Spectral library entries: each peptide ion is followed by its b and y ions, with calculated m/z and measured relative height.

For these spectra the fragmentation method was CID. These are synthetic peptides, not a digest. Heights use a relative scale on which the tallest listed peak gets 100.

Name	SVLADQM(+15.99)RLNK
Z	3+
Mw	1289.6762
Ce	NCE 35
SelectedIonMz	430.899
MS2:
131.081  0.11% <y(2) 2+>
147.113  1.53% <y(1)>
187.108  9.41% <b(2)>
261.156  2.16% <y(2)>
300.192  2.85% <b(3)>
339.192  1.28% <y(5) 2+>
371.229  1.15% <b(4)>
374.240  14.09% <y(3)>
403.221  13.11% <y(6) 2+>
459.229  2.56% <b(8) 2+>
460.735  3.26% <y(7) 2+>
486.256  0.82% <b(5)>
496.253  10.16% <y(8) 2+>
515.771  1.59% <b(9) 2+>
530.341  1.08% <y(4)>
552.795  100.00% <y(9) 2+>
572.793  0.91% <b(10) 2+>
602.329  2.25% <y(10) 2+>
614.314  0.35% <b(6)>
677.376  0.62% <y(5)>
761.350  0.17% <b(7)>
805.435  0.09% <y(6)>
920.462  0.05% <y(7)>
1030.535  0.08% <b(9)>
END

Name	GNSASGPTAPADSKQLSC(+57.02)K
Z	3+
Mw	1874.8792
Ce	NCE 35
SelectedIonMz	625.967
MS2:
254.133  0.03% <y(4) 2+>
259.104  1.79% <b(3)>
307.143  0.15% <y(2)>
318.163  0.06% <y(5) 2+>
330.141  2.27% <b(4)>
382.210  2.42% <y(6) 2+>
394.175  0.63% <y(3)>
417.173  1.97% <b(5)>
425.726  3.01% <y(7) 2+>
474.194  1.76% <b(6)>
483.240  0.42% <y(8) 2+>
507.260  0.17% <y(4)>
518.758  0.13% <y(9) 2+>
567.285  5.08% <y(10) 2+>
571.247  0.64% <b(7)>
602.803  1.91% <y(11) 2+>
635.318  0.47% <y(5)>
653.327  0.62% <y(12) 2+>
672.295  0.14% <b(8)>
701.853  35.18% <y(13) 2+>
730.364  49.83% <y(14) 2+>
743.332  0.88% <b(9)>
763.413  0.05% <y(6)>
773.880  100.00% <y(15) 2+>
809.399  47.05% <y(16) 2+>
840.385  0.02% <b(10)>
850.445  0.27% <y(7)>
852.915  30.44% <y(17) 2+>
865.394  0.25% <b(18) 2+>
911.422  0.08% <b(11)>
965.472  0.06% <y(8)>
1026.449  0.35% <b(12)>
1036.509  0.04% <y(9)>
1133.562  0.45% <y(10)>
1204.599  0.04% <y(11)>
1241.576  0.05% <b(14)>
END

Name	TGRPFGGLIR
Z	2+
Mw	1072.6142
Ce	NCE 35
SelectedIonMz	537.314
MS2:
159.076  1.12% <b(2)>
175.119  10.75% <y(1)>
258.169  0.35% <y(5) 2+>
280.153  1.22% <b(5) 2+>
288.203  2.46% <y(2)>
315.178  26.03% <b(3)>
331.703  0.16% <y(6) 2+>
337.174  0.80% <b(7) 2+>
380.229  10.42% <y(7) 2+>
393.716  3.84% <b(8) 2+>
401.287  0.99% <y(3)>
412.230  0.65% <b(4)>
450.259  4.46% <b(9) 2+>
458.280  6.82% <y(8) 2+>
458.309  6.82% <y(4)>
486.791  2.24% <y(9) 2+>
515.330  55.57% <y(5)>
559.299  1.40% <b(5)>
616.320  1.33% <b(6)>
662.398  4.23% <y(6)>
673.342  3.52% <b(7)>
759.451  100.00% <y(7)>
786.426  20.87% <b(8)>
899.510  24.54% <b(9)>
END

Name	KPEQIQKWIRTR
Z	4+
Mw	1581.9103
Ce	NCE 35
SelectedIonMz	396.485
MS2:
175.119  0.24% <y(1)>
216.638  0.01% <y(3) 2+>
226.155  0.18% <b(2)>
242.132  0.14% <b(4) 2+>
273.180  0.13% <y(4) 2+>
276.167  0.38% <y(2)>
284.836  0.16% <b(7) 3+>
287.180  0.12% <y(6) 3+>
298.674  0.09% <b(5) 2+>
346.863  0.02% <b(8) 3+>
355.198  0.73% <b(3)>
362.703  0.09% <b(6) 2+>
366.219  2.00% <y(5) 2+>
367.561  0.85% <y(8) 3+>
384.557  0.51% <b(9) 3+>
410.247  1.18% <y(9) 3+>
430.267  4.87% <y(6) 2+>
432.268  0.08% <y(3)>
436.591  0.38% <b(10) 3+>
453.261  1.36% <y(10) 3+>
483.256  0.52% <b(4)>
485.612  100.00% <y(11) 3+>
494.296  3.12% <y(7) 2+>
519.790  0.09% <b(8) 2+>
545.352  0.12% <y(4)>
550.838  1.45% <y(8) 2+>
576.332  0.01% <b(9) 2+>
596.340  0.49% <b(5)>
614.867  2.46% <y(9) 2+>
679.389  1.65% <y(10) 2+>
704.907  0.04% <b(11) 2+>
724.399  0.10% <b(6)>
731.431  0.01% <y(5)>
852.494  0.01% <b(7)>
859.526  0.01% <y(6)>
END

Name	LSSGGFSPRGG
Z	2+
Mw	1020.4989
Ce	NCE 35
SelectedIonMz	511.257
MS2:
201.123  11.93% <b(2)>
237.127  0.45% <y(5) 2+>
288.155  0.86% <b(3)>
289.162  1.21% <y(3)>
310.661  3.09% <y(6) 2+>
339.172  1.98% <y(7) 2+>
345.177  2.74% <b(4)>
367.683  1.03% <y(8) 2+>
386.215  27.15% <y(4)>
402.198  100.00% <b(5)>
411.199  22.61% <y(9) 2+>
445.230  4.22% <b(9) 2+>
454.715  5.03% <y(10) 2+>
473.247  49.07% <y(5)>
549.267  8.07% <b(6)>
620.315  23.52% <y(6)>
636.299  4.61% <b(7)>
677.337  17.10% <y(7)>
733.352  0.25% <b(8)>
734.358  17.59% <y(8)>
821.390  42.53% <y(9)>
889.453  0.25% <b(9)>
908.422  6.40% <y(10)>
946.474  0.02% <b(10)>
END

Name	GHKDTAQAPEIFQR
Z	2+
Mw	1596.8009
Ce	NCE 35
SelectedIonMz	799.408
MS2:
303.178  3.04% <y(2)>
323.183  4.62% <b(3)>
405.199  0.43% <b(8) 2+>
438.210  9.27% <b(4)>
450.246  11.10% <y(3)>
518.246  3.74% <b(10) 2+>
530.283  4.83% <y(9) 2+>
539.257  9.27% <b(5)>
563.330  20.42% <y(4)>
580.807  1.37% <y(10) 2+>
610.294  20.18% <b(6)>
638.320  2.02% <y(11) 2+>
648.323  2.20% <b(12) 2+>
692.373  7.79% <y(5)>
702.367  100.00% <y(12) 2+>
712.352  6.72% <b(13) 2+>
738.353  33.64% <b(7)>
770.897  8.05% <y(13) 2+>
789.425  95.07% <y(6)>
809.390  34.84% <b(8)>
860.462  55.66% <y(7)>
906.443  1.49% <b(9)>
988.521  33.50% <y(8)>
1035.485  9.91% <b(10)>
1059.558  28.10% <y(9)>
1148.569  16.48% <b(11)>
1160.606  33.47% <y(10)>
1275.633  47.80% <y(11)>
1295.638  3.84% <b(12)>
1403.728  7.41% <y(12)>
1423.696  10.06% <b(13)>
END

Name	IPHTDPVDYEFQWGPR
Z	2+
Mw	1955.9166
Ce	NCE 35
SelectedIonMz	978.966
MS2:
272.172  0.03% <y(2)>
329.193  0.89% <y(3)>
348.203  1.10% <b(3)>
438.217  0.03% <b(8) 2+>
449.251  0.70% <b(4)>
515.273  1.62% <y(4)>
519.748  0.08% <b(9) 2+>
564.278  6.45% <b(5)>
584.269  0.10% <b(10) 2+>
599.270  0.15% <y(9) 2+>
643.331  1.63% <y(5)>
657.804  0.02% <b(11) 2+>
661.330  0.18% <b(6)>
697.330  1.00% <y(11) 2+>
721.833  0.23% <b(12) 2+>
754.844  0.69% <y(12) 2+>
760.399  0.60% <b(7)>
790.399  4.45% <y(6)>
805.368  0.75% <y(13) 2+>
843.383  0.75% <b(14) 2+>
873.897  100.00% <y(14) 2+>
875.426  29.74% <b(8)>
919.442  2.48% <y(7)>
922.424  15.53% <y(15) 2+>
1038.489  0.86% <b(9)>
1082.505  18.66% <y(8)>
1167.532  1.72% <b(10)>
1197.532  3.38% <y(9)>
1296.601  0.74% <y(10)>
1314.600  0.75% <b(11)>
1393.654  31.59% <y(11)>
1442.659  0.77% <b(12)>
1508.680  8.04% <y(12)>
1609.728  5.48% <y(13)>
1628.738  0.85% <b(13)>
1685.759  0.17% <b(14)>
1746.787  1.42% <y(14)>
1782.812  0.42% <b(15)>
1843.840  0.02% <y(15)>
END

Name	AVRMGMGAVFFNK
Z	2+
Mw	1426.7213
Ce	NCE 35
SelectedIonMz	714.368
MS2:
261.156  14.37% <y(2)>
327.214  6.96% <b(3)>
352.173  0.87% <b(7) 2+>
363.203  2.84% <y(6) 2+>
387.691  2.22% <b(8) 2+>
408.224  23.34% <y(3)>
437.225  5.31% <b(9) 2+>
457.234  5.70% <y(8) 2+>
458.254  3.67% <b(4)>
510.760  7.03% <b(10) 2+>
551.265  3.42% <y(10) 2+>
555.293  42.80% <y(4)>
584.294  9.17% <b(11) 2+>
629.315  19.86% <y(11) 2+>
641.315  8.57% <b(12) 2+>
646.316  18.88% <b(6)>
654.361  16.42% <y(5)>
678.849  11.30% <y(12) 2+>
703.338  12.18% <b(7)>
725.398  4.34% <y(6)>
774.375  35.69% <b(8)>
782.420  14.93% <y(7)>
873.443  100.00% <b(9)>
913.460  4.17% <y(8)>
970.482  12.95% <y(9)>
1020.512  86.67% <b(10)>
1101.522  12.77% <y(10)>
1167.580  69.63% <b(11)>
1257.623  2.13% <y(11)>
1281.623  44.68% <b(12)>
END